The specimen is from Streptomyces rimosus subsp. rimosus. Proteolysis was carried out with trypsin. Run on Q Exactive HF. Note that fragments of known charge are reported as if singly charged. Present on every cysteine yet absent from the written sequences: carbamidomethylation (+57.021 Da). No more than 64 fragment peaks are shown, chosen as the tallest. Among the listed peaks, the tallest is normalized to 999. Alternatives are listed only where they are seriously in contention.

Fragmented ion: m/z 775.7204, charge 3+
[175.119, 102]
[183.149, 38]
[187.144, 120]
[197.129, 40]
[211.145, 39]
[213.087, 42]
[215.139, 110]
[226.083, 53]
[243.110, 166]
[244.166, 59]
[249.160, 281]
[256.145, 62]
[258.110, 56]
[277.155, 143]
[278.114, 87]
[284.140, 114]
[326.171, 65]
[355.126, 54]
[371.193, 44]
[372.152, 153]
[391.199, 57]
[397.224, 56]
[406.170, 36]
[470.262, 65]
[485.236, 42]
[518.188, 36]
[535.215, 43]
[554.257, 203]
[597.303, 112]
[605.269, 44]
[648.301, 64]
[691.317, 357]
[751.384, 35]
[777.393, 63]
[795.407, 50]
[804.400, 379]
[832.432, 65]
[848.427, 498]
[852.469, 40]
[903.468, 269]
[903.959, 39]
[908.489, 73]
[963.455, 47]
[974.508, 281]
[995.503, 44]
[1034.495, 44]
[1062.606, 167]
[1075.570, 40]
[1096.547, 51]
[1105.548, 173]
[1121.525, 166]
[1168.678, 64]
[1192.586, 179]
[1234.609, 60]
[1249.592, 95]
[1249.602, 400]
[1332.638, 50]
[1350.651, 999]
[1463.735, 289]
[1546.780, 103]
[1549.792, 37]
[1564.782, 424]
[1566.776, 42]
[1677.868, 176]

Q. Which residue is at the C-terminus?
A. Arginine, symbol R.

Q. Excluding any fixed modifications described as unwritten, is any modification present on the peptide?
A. No, none to report.

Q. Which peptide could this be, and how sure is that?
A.
* IYNQEITITGSMAVLHSYER, probability 0.99

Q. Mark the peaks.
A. 175.119 = y1, 187.144 = internal IT-CO, 197.129 = internal IT-H2O, 215.139 = internal IT, 243.110 = internal NQ, 249.160 = a2, 258.110 = internal QE, 277.155 = b2, 278.114 = internal YN, 371.193 = internal QEI, 372.152 = internal NQE, 391.199 = b3, 406.170 = internal YNQ, 485.236 = internal NQEI, 535.215 = internal YNQE, 554.257 = y4, 648.301 = b5, 691.317 = y5, 804.400 = y6, 903.468 = y7, 903.959 = y16++, 974.508 = y8, 1105.548 = y9, 1192.586 = y10, 1249.602 = y11, 1332.638 = y12-H2O, 1350.651 = y12, 1463.735 = y13, 1546.780 = y14-H2O, 1564.782 = y14, 1677.868 = y15

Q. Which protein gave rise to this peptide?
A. 2-deoxy-scyllo-inosamine dehydrogenase (SRIMR7_38210, A0ABY3ZD03), residues 267 to 286.

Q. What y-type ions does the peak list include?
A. y1, y4, y5, y6, y7, y8, y9, y10, y11, y12, y13, y14, y15 and y16.